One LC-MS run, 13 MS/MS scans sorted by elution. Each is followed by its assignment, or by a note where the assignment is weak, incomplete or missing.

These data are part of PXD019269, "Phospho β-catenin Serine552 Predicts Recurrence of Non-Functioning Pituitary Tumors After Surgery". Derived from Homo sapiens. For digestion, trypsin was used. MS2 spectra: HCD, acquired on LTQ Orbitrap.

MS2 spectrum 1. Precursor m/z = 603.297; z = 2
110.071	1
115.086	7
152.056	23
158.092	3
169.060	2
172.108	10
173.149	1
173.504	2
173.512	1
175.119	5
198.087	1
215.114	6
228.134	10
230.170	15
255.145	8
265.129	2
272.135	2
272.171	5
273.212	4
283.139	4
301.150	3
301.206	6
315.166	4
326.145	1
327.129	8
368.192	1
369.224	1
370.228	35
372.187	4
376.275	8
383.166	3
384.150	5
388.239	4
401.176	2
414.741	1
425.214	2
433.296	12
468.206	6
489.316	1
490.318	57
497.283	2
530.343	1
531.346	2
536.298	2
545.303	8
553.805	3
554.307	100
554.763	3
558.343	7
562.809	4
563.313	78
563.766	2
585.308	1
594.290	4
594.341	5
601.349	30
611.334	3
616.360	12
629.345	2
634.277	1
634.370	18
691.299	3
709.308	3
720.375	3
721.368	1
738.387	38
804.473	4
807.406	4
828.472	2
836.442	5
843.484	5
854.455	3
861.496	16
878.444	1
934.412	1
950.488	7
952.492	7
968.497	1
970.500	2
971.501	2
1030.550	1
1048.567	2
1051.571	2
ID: [TMT6plex]-AS[Phospho]PSGPQPR
Reliability: 0.99
Elemental formula: C45[13C]4H82N14[15N]O18P; Cleavages seen: 6 of 8
Fragment annotation: y(1) = 175.12, y(2) = 272.17, y(4) = 497.28, y(5) = 554.31, y(7) = 738.39, b(1) = 301.21, b(2) = 468.21, b(5) = 709.31, y(1)-NH3 = 158.09, y(2)-NH3 = 255.15, y(7)-H2O = 720.38, y(7)-NH3 = 721.37, y(8)-H3PO4 = 807.41, b(2)-H3PO4 = 370.23, b(4)-H2O = 634.28, b(5)-H3PO4 = 611.33, b(5)-H2O = 691.30, b(7)-H3PO4 = 836.44, a(1) = 273.21, p-H2O²⁺ = 594.29, internal GPQ = 283.14, whole tag = 230.17

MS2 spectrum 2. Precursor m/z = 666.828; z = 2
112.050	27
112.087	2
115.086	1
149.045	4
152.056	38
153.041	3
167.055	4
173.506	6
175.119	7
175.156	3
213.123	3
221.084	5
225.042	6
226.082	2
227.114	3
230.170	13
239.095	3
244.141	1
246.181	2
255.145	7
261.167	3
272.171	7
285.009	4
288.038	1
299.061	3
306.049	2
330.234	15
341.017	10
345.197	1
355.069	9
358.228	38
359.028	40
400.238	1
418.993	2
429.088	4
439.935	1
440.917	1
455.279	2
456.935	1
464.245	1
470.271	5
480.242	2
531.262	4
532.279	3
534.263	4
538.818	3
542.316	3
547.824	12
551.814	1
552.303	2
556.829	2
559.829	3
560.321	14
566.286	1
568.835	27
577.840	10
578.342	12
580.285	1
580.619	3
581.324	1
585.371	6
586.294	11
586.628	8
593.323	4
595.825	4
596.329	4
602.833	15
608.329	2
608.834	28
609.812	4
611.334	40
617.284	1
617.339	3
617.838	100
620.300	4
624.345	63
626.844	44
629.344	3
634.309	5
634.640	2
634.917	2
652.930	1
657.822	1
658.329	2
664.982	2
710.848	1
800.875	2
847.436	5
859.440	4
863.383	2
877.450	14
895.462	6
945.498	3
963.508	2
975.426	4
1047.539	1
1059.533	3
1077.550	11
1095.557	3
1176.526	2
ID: [TMT6plex]-QPSS[Phospho]PGPTPR
Reliability: 0.98
Elemental formula: C51[13C]4H91N15[15N]O20P; Cleavages seen: 7 of 9
Fragment annotation: y(1) = 175.12, y(2) = 272.17, y(4) = 470.27, y(6) = 624.35, y(9) = 975.43, b(1) = 358.23, b(2) = 455.28, b(3) = 542.32, b(6) = 863.38, y(2)-NH3 = 255.15, y(9)-H3PO4 = 877.45, b(4)-H3PO4 = 611.33, b(8)-H3PO4 = 963.51, a(1) = 330.23, p-H3PO4²⁺ = 617.84, p-H2O²⁺ = 657.82, imm(R-NH3) = 112.09, whole tag = 230.17, p-H2O²⁺ M+1 = 658.33

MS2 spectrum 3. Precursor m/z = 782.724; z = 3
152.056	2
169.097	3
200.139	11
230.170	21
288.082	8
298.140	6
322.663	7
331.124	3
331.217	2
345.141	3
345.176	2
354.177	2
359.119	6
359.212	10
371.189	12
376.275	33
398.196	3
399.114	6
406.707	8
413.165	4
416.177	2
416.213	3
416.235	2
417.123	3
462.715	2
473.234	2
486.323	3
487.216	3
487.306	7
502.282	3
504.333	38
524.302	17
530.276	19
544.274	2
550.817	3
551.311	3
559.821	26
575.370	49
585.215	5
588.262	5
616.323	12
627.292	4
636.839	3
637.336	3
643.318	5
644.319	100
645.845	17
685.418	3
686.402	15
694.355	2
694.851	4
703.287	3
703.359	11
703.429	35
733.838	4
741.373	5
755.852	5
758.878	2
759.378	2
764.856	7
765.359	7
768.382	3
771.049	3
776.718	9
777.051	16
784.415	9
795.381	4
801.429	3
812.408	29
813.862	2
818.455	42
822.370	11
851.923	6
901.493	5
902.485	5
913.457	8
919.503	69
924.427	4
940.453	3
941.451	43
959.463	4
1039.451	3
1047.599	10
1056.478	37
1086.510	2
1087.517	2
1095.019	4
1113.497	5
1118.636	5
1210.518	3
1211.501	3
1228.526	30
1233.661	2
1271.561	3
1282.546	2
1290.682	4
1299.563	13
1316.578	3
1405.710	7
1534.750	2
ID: [TMT6plex]-YRHVDNIMFENHTVADR
Reliability: 0.70
Next best: something unlisted (prob. 0.30)
Fragment annotation: y(7) = 812.41, y(7)²⁺ = 406.71, y(8) = 941.45, b(3) = 686.40, b(9) = 1405.71, b(9)²⁺ = 703.36, b(10) = 1534.75, b(16)²⁺ = 1086.51, y(5)-NH3 = 544.27, y(7)-NH3 = 795.38, y(7)-NH3²⁺ = 398.20, y(8)-NH3 = 924.43, y(8)-NH3²⁺ = 462.72, y(14)-NH3²⁺ = 822.37, b(9)-H2O²⁺ = 694.36, b(9)-NH3²⁺ = 694.85, b(10)-H2O²⁺ = 758.88, b(10)-NH3²⁺ = 759.38, p-H2O³⁺ = 776.72, p-NH3³⁺ = 777.05, whole tag = 230.17

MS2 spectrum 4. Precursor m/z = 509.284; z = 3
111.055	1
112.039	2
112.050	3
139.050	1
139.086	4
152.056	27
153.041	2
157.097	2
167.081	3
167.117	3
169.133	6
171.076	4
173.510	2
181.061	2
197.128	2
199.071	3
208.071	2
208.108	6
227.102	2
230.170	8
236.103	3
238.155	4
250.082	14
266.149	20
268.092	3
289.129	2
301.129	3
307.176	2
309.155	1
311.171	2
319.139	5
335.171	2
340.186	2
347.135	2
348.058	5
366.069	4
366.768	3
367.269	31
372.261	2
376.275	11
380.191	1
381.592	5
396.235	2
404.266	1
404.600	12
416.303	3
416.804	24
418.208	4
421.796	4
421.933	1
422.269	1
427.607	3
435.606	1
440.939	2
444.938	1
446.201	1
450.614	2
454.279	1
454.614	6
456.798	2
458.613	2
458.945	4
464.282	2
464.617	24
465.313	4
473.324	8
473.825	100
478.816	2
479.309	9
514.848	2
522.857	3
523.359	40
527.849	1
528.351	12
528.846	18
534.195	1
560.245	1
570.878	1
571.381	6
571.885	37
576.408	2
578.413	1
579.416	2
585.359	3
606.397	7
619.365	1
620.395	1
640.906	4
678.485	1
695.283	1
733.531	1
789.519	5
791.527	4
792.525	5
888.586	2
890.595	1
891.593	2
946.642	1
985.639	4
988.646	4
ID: [Acetyl]-SSS[Phospho]PVNVK[TMT6plex]K[TMT6plex]
Reliability: 0.85
Next best: [Acetyl]-S[Phospho]SSPVNVK[TMT6plex]K[TMT6plex] (prob. 0.10)
Too few site-determining ions to place the modification firmly.
Elemental formula: C58[13C]8H115N14[15N]2O22P; Cleavages seen: 6 of 8
Fragment annotation (top candidate): y(1) = 376.28, y(2) = 733.53, y(2)²⁺ = 367.27, y(3)²⁺ = 416.80, y(4) = 946.64, y(4)²⁺ = 473.83, y(5)²⁺ = 523.36, y(6)²⁺ = 571.89, y(6)³⁺ = 381.59, y(4)-NH3²⁺ = 465.31, y(5)-NH3²⁺ = 514.85, y(7)-H3PO4²⁺ = 606.40, b(2)-H2O = 199.07, b(3)-H2O = 366.07, internal PV-CO = 169.13, internal PV = 197.13, internal PVN = 311.17, whole tag = 230.17

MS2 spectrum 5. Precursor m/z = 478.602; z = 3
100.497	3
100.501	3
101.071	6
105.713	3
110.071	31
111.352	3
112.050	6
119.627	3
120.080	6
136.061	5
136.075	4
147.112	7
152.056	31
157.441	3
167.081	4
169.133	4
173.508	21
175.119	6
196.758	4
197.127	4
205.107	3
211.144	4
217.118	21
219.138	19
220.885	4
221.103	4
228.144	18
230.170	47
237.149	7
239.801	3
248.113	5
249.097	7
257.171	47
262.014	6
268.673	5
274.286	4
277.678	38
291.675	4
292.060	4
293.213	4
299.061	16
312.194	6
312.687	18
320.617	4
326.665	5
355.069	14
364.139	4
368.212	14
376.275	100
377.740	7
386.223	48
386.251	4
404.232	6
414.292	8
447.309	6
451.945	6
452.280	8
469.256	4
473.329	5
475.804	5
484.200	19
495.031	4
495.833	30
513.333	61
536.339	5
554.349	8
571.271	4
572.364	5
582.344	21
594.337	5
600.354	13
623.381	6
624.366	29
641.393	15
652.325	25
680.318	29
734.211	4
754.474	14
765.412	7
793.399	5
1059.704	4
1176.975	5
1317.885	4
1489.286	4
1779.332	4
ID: [TMT6plex]-SS[Phospho]PVLQHK[TMT6plex]
Reliability: 0.80
Next best: [TMT6plex]-S[Phospho]SPVLQHK[TMT6plex] (prob. 0.20)
Too few site-determining ions to place the modification firmly.
Fragment annotation (top candidate): y(1) = 376.28, y(2) = 513.33, y(2)²⁺ = 257.17, y(3) = 641.39, y(4) = 754.47, y(4)²⁺ = 377.74, y(6)²⁺ = 475.80, b(2) = 484.20, b(4) = 680.32, b(5) = 793.40, y(3)-H2O = 623.38, y(3)-NH3 = 624.37, y(3)-NH3²⁺ = 312.69, b(2)-H3PO4 = 386.22, b(4)-H3PO4 = 582.34, a(4) = 652.33, a(5) = 765.41, internal PV-CO = 169.13, internal PV = 197.13, imm(Q) = 101.07, imm(H) = 110.07, whole tag = 230.17

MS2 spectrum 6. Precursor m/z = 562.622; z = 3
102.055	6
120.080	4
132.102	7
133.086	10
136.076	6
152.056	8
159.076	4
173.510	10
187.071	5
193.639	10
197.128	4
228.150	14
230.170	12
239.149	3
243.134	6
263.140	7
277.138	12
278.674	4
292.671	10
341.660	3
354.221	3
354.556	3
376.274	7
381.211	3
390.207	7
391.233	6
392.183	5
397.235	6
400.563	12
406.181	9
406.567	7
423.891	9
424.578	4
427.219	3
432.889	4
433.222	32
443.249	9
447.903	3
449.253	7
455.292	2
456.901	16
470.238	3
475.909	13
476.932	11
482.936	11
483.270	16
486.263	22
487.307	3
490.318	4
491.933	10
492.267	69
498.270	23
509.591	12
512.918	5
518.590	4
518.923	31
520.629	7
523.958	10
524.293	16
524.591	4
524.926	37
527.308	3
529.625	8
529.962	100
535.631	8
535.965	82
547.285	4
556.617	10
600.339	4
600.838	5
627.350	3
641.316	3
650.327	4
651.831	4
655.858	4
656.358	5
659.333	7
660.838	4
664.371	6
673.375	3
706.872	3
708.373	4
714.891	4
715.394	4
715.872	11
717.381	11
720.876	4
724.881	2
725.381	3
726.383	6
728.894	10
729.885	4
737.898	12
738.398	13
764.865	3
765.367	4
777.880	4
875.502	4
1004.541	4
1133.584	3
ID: [TMT6plex]-RS[Phospho]EEK[TMT6plex]EAGEI
Reliability: 0.99
Elemental formula: C62[13C]8H119N16[15N]2O27P; Cleavages seen: 5 of 9
Fragment annotation: y(1) = 132.10, y(6) = 875.50, y(7) = 1004.54, y(8) = 1133.58, b(1)²⁺ = 193.64, b(2)²⁺ = 277.14, b(3)²⁺ = 341.66, b(4)²⁺ = 406.18, b(9)²⁺ = 777.88, y(2)-H2O = 243.13, b(2)-H3PO4 = 455.29, b(2)-H3PO4²⁺ = 228.15, b(3)-H3PO4²⁺ = 292.67, b(6)-H3PO4²⁺ = 600.34, b(8)-H3PO4²⁺ = 664.37, b(9)-H3PO4²⁺ = 728.89, p-H3PO4³⁺ = 529.96, p-H2O³⁺ = 556.62, imm(E) = 102.06, whole tag = 230.17, b(6)-H3PO4²⁺ M+1 = 600.84

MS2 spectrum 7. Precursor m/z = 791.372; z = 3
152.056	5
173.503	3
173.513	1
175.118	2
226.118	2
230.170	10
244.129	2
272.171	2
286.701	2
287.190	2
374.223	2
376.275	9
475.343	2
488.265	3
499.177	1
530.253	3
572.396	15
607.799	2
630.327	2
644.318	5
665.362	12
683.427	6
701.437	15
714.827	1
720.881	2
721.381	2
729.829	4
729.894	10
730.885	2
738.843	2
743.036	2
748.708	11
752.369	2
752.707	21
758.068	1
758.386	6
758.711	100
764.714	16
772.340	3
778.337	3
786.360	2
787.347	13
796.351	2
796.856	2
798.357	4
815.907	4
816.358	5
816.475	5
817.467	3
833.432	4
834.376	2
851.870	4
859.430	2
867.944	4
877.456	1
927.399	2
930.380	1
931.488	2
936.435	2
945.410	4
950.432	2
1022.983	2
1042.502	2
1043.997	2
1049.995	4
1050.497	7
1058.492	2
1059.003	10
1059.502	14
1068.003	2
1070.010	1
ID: [TMT6plex]-GSGGS[Phospho]SGDELREDDEPVK[TMT6plex]
Reliability: 0.60
Next best: [TMT6plex]-GSGGSS[Phospho]GDELREDDEPVK[TMT6plex] (prob. 0.35)
Too few site-determining ions to place the modification firmly.
Fragment annotation (top candidate): y(1) = 376.28, y(2) = 475.34, y(3) = 572.40, y(3)²⁺ = 286.70, y(4) = 701.44, y(6) = 931.49, y(9)²⁺ = 665.36, y(12)²⁺ = 815.91, y(13)²⁺ = 859.43, b(1) = 287.19, b(2) = 374.22, b(4) = 488.27, y(4)-H2O = 683.43, y(10)-H2O²⁺ = 720.88, b(6)-H3PO4 = 644.32, b(9)-H3PO4 = 945.41, b(10)-H3PO4 = 1058.49, b(11)-H3PO4²⁺ = 607.80, b(13)-H3PO4²⁺ = 729.83, b(14)-H3PO4²⁺ = 787.35, b(15)-H3PO4²⁺ = 851.87, p-H3PO4³⁺ = 758.71, whole tag = 230.17, y(10)-H2O²⁺ M+1 = 721.38

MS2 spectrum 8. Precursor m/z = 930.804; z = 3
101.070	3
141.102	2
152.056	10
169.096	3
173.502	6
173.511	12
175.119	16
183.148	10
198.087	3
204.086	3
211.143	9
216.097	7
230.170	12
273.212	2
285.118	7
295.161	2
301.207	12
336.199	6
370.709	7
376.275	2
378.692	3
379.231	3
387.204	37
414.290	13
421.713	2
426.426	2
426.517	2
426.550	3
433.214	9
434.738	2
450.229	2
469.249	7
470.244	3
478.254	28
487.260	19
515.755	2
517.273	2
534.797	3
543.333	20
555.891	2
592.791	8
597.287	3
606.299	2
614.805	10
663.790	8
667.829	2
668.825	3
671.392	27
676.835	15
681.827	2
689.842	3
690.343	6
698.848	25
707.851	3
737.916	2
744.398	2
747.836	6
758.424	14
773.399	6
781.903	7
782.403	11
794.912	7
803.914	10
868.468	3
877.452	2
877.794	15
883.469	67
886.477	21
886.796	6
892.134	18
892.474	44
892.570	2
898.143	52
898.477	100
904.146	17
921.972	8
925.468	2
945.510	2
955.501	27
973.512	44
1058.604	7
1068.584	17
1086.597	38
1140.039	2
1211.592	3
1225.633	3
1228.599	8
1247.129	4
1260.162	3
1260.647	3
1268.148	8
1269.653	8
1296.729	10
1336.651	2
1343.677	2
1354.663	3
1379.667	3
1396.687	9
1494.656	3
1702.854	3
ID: [TMT6plex]-ALEQSQSLPLPAPTSTS[Phospho]PSRGNSR
Reliability: 0.95
Elemental formula: C111[13C]4H194N34[15N]O43P; Cleavages seen: 14 of 23
Fragment annotation: y(1) = 175.12, y(4) = 433.21, y(5)²⁺ = 295.16, y(7) = 773.40, y(7)²⁺ = 387.20, y(12)²⁺ = 663.79, y(14) = 1494.66, y(14)²⁺ = 747.84, b(1) = 301.21, b(2) = 414.29, b(3) = 543.33, b(4) = 671.39, b(5) = 758.42, b(6) = 886.48, b(7) = 973.51, b(8) = 1086.60, b(10) = 1296.73, y(7)-NH3²⁺ = 378.69, y(8)-H3PO4²⁺ = 421.71, y(10)-H3PO4²⁺ = 515.76, y(12)-H3PO4 = 1228.60, y(12)-H3PO4²⁺ = 614.81, y(14)-H3PO4 = 1396.69, y(14)-H3PO4²⁺ = 698.85, y(16)-H3PO4²⁺ = 803.91, b(6)-H2O = 868.47, b(7)-H2O = 955.50, b(8)-H2O = 1068.58, a(1) = 273.21, a(8) = 1058.60, p-H3PO4³⁺ = 898.14, internal PA-CO = 141.10, internal PA = 169.10, internal LP-CO = 183.15, internal QS-H2O = 198.09, internal LP = 211.14, internal QS = 216.10, internal PLPA = 379.23, imm(Q) = 101.07, whole tag = 230.17, p-H3PO4³⁺ M+1 = 898.48

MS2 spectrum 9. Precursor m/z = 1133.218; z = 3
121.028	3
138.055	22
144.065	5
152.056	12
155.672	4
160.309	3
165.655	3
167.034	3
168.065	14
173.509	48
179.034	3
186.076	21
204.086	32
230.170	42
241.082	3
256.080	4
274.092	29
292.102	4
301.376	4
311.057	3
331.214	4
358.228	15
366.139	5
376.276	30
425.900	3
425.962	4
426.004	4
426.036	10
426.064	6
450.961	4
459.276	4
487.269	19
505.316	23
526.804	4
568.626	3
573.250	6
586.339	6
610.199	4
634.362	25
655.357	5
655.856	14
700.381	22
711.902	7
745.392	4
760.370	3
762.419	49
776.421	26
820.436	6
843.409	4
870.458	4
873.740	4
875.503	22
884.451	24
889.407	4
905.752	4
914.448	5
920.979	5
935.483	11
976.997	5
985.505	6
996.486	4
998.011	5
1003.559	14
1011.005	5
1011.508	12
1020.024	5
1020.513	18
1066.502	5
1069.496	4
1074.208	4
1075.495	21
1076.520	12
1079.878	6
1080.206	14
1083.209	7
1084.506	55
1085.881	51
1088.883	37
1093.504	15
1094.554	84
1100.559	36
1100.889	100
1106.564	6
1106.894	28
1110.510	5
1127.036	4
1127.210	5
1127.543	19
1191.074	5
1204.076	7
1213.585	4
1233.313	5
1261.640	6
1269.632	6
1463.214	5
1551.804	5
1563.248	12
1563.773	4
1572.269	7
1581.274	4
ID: [TMT6plex]-QEVNPVRQEIESETTS[Phospho]EEQIQEEK[TMT6plex]
Reliability: 0.90
Elemental formula: C133[13C]8H232N35[15N]2O57P; Cleavages seen: 17 of 23
Fragment annotation: y(1) = 376.28, y(2) = 505.32, y(3) = 634.36, y(4) = 762.42, y(5) = 875.50, y(6) = 1003.56, y(8) = 1261.64, b(1) = 358.23, b(2) = 487.27, b(3) = 586.34, b(4) = 700.38, b(7)²⁺ = 526.80, b(9)²⁺ = 655.36, b(10)²⁺ = 711.90, b(11)²⁺ = 776.42, b(13)²⁺ = 884.45, b(15)²⁺ = 985.51, y(4)-NH3 = 745.39, b(15)-NH3²⁺ = 977.00, b(16)-H3PO4²⁺ = 1020.02, b(20)-H3PO4²⁺ = 1269.63, a(2) = 459.28, p-H3PO4³⁺ = 1100.56, p-H2O³⁺ = 1127.21, p-NH3³⁺ = 1127.54, whole tag = 230.17, p-H3PO4³⁺ M+1 = 1100.89

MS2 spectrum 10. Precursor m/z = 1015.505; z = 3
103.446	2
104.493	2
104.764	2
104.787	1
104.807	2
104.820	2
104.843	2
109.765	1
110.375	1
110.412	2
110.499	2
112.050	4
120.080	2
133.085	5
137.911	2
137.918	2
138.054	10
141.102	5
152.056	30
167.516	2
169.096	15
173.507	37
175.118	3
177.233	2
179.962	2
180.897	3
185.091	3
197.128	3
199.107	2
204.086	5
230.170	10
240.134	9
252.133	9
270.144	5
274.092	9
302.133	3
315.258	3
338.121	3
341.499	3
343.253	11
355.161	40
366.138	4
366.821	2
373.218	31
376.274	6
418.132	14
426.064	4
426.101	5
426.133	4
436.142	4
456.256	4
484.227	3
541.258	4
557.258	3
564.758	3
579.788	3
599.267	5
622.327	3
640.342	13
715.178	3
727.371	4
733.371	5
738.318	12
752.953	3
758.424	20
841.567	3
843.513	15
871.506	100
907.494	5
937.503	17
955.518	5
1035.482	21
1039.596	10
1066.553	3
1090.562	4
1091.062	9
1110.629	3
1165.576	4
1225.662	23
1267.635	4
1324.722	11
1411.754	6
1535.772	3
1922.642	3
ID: [TMT6plex]-LPSSSGLPAADVSPATAEEPLSPST[Phospho]PTR
Reliability: 0.90
Next best: [TMT6plex]-LPSSSGLPAADVSPATAEEPLSPS[Phospho]TPTR (prob. 0.05)
Too few site-determining ions to place the modification firmly.
Elemental formula: C125[13C]4H212N32[15N]O49P; Cleavages seen: 12 of 27
Fragment annotation (top candidate): y(1) = 175.12, y(3) = 373.22, y(6) = 738.32, y(9) = 1035.48, b(1) = 343.25, b(6) = 758.42, b(7) = 871.51, b(9) = 1039.60, b(10) = 1110.63, b(11) = 1225.66, b(12) = 1324.72, b(13) = 1411.75, y(4)-H3PO4 = 456.26, y(6)-H3PO4 = 640.34, y(7)-H3PO4 = 727.37, y(9)-H3PO4 = 937.50, y(10)-H3PO4 = 1066.55, y(15)-H3PO4 = 1535.77, a(1) = 315.26, a(7) = 843.51, internal PA-CO = 141.10, internal PA = 169.10, internal PS = 185.09, internal PT = 199.11, internal PAA = 240.13, internal PAT-H2O = 252.13, internal PAT = 270.14, internal DVS = 302.13, internal PAAD = 355.16, internal PAADVS = 541.26, internal PATAEE = 599.27, whole tag = 230.17

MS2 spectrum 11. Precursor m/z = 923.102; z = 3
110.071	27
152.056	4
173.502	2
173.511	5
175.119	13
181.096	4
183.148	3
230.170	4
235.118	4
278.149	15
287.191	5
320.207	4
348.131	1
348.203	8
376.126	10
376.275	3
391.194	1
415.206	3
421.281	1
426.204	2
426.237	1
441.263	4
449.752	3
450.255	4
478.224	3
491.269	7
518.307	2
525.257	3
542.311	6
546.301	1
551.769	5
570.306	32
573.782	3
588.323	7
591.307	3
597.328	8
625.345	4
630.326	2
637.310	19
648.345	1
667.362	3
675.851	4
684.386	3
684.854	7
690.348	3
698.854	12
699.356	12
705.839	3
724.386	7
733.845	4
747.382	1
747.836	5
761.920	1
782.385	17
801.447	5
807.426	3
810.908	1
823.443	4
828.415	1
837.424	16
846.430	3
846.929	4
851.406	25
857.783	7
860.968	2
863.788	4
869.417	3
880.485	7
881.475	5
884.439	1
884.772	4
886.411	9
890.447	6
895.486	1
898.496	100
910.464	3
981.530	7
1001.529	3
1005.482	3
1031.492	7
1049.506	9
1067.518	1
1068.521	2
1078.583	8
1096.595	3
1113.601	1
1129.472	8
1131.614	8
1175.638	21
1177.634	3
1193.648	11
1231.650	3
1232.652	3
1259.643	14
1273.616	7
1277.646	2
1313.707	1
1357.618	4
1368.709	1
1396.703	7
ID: [TMT6plex]-GPGEPDS[Phospho]PTPLHPPT[Phospho]PPILSTDR
Reliability: 0.85
Next best: [TMT6plex]-GPGEPDSPT[Phospho]PLHPPT[Phospho]PPILSTDR (prob. 0.10)
Too few site-determining ions to place the modification firmly.
Elemental formula: C113[13C]4H186N29[15N]O43P2; Cleavages seen: 14 of 22
Fragment annotation (top candidate): y(1) = 175.12, y(3) = 391.19, y(4) = 478.22, y(5) = 591.31, y(7) = 801.45, y(8) = 898.50, y(8)²⁺ = 449.75, y(11) = 1273.62, y(11)²⁺ = 637.31, y(12)²⁺ = 705.84, y(14)²⁺ = 810.91, b(1) = 287.19, b(3) = 441.26, b(4) = 570.31, b(5) = 667.36, b(6) = 782.39, b(11) = 1357.62, b(12)²⁺ = 747.84, y(8)-H2O = 880.49, y(8)-NH3 = 881.48, y(9)-H3PO4 = 981.53, y(9)-H3PO4²⁺ = 491.27, y(10)-H3PO4 = 1078.58, y(11)-H3PO4 = 1175.64, y(11)-H3PO4²⁺ = 588.32, y(14)-H3PO4²⁺ = 761.92, y(16)-H3PO4²⁺ = 860.97, b(7)-H3PO4 = 851.41, b(9)-H3PO4 = 1049.51, b(9)-H2O = 1129.47, b(11)-H3PO4 = 1259.64, b(12)-H3PO4 = 1396.70, b(12)-H3PO4²⁺ = 698.85, b(13)-H3PO4²⁺ = 747.38, b(15)-H3PO4²⁺ = 886.41, a(4) = 542.31, p-H3PO4³⁺ = 890.45, internal HP = 235.12, internal PLH = 348.20, internal PPT[Phospho] = 376.13, internal PPIL = 421.28, internal PTPLH = 546.30, imm(H) = 110.07, whole tag = 230.17, y(8)²⁺ M+1 = 450.26, b(12)-H3PO4²⁺ M+1 = 699.36

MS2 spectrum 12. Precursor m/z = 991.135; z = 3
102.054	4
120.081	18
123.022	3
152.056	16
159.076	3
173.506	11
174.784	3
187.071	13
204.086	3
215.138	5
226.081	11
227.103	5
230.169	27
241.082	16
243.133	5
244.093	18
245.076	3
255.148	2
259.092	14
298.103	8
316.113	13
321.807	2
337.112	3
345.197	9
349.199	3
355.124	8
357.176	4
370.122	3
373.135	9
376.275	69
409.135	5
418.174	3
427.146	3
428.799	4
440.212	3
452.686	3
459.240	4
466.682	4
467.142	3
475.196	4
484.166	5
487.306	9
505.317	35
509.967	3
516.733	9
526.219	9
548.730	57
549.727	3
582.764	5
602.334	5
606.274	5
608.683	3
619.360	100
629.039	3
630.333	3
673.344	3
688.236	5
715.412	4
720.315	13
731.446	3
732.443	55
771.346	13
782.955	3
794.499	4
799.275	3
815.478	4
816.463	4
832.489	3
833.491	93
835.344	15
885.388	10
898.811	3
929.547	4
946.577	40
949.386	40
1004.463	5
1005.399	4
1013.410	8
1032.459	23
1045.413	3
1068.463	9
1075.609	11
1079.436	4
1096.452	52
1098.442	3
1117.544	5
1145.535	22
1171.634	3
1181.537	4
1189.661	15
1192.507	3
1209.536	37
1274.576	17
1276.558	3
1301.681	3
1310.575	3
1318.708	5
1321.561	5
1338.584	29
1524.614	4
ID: [TMT6plex]-DNM[Oxidation]NDNFLEGEEENELTLNEK[TMT6plex]
Reliability: 0.99
Elemental formula: C118[13C]8H197N29[15N]2O49S; Cleavages seen: 18 of 20
Fragment annotation: y(1) = 376.28, y(2) = 505.32, y(3) = 619.36, y(4) = 732.44, y(5) = 833.49, y(6) = 946.58, y(7) = 1075.61, y(8) = 1189.66, y(9) = 1318.71, b(1) = 345.20, b(2) = 459.24, b(3) = 606.27, b(4) = 720.32, b(5) = 835.34, b(6) = 949.39, b(7) = 1096.45, b(8) = 1209.54, b(9) = 1338.58, y(2)-H2O = 487.31, y(3)-NH3 = 602.33, y(4)-NH3 = 715.41, y(5)-H2O = 815.48, y(5)-NH3 = 816.46, y(6)-NH3 = 929.55, y(9)-NH3 = 1301.68, y(17)-H2O²⁺ = 1117.54, b(5)-CH4SO = 771.35, b(6)-CH4SO = 885.39, b(7)-CH4SO = 1032.46, b(7)-NH3 = 1079.44, b(8)-CH4SO = 1145.54, b(8)-NH3 = 1192.51, b(9)-CH4SO = 1274.58, b(9)-NH3 = 1321.56, a(7) = 1068.46, a(8) = 1181.54, internal EG-CO = 159.08, internal EG = 187.07, internal LT = 215.14, internal EN-H2O = 226.08, internal EE-H2O = 241.08, internal LE = 243.13, internal EN = 244.09, internal EE = 259.09, internal EGE-H2O = 298.10, internal EGE = 316.11, internal EEN-H2O = 355.12, internal NEL = 357.18, internal EEN = 373.14, imm(E) = 102.05, imm(F) = 120.08, whole tag = 230.17

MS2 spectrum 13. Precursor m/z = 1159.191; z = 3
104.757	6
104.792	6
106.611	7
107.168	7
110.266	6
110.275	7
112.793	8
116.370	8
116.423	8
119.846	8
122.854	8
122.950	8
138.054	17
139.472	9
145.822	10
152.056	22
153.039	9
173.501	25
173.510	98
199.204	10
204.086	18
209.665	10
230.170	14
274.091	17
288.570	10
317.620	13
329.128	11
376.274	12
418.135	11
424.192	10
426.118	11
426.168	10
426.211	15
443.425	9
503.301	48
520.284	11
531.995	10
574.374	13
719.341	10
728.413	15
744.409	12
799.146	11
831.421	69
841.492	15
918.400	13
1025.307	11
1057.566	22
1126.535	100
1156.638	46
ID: [TMT6plex]-ATTPQLTDVS[Phospho]EDLDQQS[Phospho]LPSEPEETLSR
Reliability: 0.25
Next best: [TMT6plex]-ATTPQLTDVSEDLDQQS[Phospho]LPS[Phospho]EPEETLSR (prob. 0.20); [TMT6plex]-ATTPQLTDVS[Phospho]EDLDQQSLPS[Phospho]EPEETLSR (prob. 0.10); something unlisted (prob. 0.45)
Too few site-determining ions to place the modification firmly.
Fragment annotation (top candidate): y(7) = 831.42, b(3) = 503.30, b(5) = 728.41, b(6) = 841.49, b(8) = 1057.57, b(9) = 1156.64, p-H3PO4³⁺ = 1126.54, whole tag = 230.17